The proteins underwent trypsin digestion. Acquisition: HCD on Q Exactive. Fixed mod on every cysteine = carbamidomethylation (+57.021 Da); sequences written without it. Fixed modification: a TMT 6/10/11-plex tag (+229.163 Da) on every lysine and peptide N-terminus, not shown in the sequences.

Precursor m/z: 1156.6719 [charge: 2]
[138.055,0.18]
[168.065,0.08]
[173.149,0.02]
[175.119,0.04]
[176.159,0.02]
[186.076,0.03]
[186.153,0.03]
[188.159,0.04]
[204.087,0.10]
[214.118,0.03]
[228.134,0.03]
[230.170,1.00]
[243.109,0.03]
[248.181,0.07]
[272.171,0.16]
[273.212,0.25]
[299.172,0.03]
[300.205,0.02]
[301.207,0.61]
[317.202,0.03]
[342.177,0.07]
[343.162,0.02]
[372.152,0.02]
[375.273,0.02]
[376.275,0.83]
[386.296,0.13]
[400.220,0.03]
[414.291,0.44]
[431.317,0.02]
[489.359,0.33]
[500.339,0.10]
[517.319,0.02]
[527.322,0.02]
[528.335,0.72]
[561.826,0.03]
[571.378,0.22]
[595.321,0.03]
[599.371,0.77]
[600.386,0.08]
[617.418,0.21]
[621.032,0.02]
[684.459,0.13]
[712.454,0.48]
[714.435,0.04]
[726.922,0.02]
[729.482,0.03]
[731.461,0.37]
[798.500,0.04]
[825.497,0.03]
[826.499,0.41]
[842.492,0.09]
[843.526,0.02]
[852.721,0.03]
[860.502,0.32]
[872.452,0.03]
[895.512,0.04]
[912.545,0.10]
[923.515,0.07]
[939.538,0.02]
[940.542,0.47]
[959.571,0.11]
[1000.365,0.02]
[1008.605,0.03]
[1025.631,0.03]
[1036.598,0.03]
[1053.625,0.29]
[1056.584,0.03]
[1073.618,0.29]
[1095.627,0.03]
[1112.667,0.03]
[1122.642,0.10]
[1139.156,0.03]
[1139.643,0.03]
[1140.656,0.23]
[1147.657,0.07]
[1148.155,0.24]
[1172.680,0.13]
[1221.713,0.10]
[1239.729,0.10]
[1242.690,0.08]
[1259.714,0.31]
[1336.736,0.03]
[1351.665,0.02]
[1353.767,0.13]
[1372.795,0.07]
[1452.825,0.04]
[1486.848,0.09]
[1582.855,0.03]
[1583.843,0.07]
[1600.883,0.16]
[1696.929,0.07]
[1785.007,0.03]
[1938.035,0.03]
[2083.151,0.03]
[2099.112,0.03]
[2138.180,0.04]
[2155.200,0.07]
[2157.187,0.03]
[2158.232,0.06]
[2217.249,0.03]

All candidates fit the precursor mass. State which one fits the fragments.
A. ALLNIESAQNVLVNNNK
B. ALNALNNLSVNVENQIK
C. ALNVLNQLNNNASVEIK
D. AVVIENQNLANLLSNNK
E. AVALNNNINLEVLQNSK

ALNALNNLSVNVENQIK (B). b and y ions matched: 3 for A, 25 for B, 6 for C, 2 for D and 2 for E.

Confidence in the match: high, 99%
Fragment assignments:
ion	m/z
int(VN)	214.12
int(LN)	228.13
intact tag	230.17
int(NQ)	243.11
a1	273.21
int(LNA)	299.17
b1	301.21
int(LNN)	342.18
int(NVE)	343.16
int(ENQ)	372.15
y1	376.28
a2	386.30
int(SVNV)	400.22
b2	414.29
y2	489.36
a3	500.34
b3	528.34
a4	571.38
b4	599.37
y3-NH3	600.39
y3	617.42
a5	684.46
b5	712.45
y4-NH3	714.44
y4	731.46
a6	798.50
b6	826.50
y5-H2O	842.49
y5	860.50
a7	912.55
b7-NH3	923.52
b7	940.54
y6	959.57
a8	1025.63
b8-NH3	1036.60
b8	1053.63
y7-NH3	1056.58
y7	1073.62
a9	1112.67
b9-H2O	1122.64
b9	1140.66
p-H2O^2	1147.66
p-NH3^2	1148.16
y8	1172.68
b10-H2O	1221.71
b10	1239.73
y9-NH3	1242.69
y9	1259.71
b11-NH3	1336.74
b11	1353.77
y10	1372.80
b12	1452.83
y11	1486.85
y12-NH3	1583.84
y12	1600.88
y13-NH3	1696.93
y14	1785.01